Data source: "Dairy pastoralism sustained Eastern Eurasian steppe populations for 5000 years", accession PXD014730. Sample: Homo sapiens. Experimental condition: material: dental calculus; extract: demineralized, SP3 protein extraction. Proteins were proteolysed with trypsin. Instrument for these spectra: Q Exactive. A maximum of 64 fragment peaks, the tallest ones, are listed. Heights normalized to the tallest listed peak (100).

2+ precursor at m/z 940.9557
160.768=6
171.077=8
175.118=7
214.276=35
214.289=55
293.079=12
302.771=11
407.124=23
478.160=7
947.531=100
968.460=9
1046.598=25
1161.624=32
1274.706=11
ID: M[Dioxidation]ENAELDVPIQSVFTR [0.85]; other [0.15]
Modifications: dioxidation on M1
Mass error: -0.9 ppm
Explained intensity: 64%
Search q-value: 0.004
Matched peaks: 175.118 (y1), 293.079 (b2), 407.124 (b3), 478.160 (b4), 947.531 (y8), 1046.598 (y9), 1161.624 (y10), 1274.706 (y11)